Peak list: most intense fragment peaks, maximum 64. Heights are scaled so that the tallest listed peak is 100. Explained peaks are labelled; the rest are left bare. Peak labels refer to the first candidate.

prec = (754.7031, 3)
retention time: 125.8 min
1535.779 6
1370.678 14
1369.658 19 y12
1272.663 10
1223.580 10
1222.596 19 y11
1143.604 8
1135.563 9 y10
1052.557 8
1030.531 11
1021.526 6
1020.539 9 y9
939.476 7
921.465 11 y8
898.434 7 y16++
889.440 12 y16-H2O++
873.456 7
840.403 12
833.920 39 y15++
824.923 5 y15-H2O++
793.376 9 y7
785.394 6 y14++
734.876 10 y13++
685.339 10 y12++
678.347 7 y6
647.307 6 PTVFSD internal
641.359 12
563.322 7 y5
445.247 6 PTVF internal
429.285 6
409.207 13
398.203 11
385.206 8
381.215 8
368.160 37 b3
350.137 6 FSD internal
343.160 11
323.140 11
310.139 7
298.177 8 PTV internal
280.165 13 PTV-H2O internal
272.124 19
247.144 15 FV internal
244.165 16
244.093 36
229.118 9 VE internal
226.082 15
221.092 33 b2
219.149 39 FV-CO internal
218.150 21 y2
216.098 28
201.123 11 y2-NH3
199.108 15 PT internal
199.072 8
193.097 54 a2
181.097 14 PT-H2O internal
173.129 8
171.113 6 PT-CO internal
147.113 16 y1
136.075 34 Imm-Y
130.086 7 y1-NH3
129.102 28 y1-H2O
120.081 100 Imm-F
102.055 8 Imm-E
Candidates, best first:
* GYFVEPTVFSDVKDDMTIAK (prob. 99%)
Molecular formula: C103H156N22O33S
Calculated monoisotopic mass: 2261.0926 Da
Mass error: -2.3 ppm
Share of listed intensity explained: 68%
From protein: aldehyde dehydrogenase (NAD(+)) (DPMN_103504, A0A9D4HA63)
Location: 398-417

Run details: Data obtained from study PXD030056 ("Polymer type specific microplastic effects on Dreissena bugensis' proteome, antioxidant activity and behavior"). Sampled organism(s): Dreissena rostriformis bugensis. Recorded for this sample: material: digestive gland. Proteolysis was carried out with trypsin. Instrument used: Q Exactive HF-X.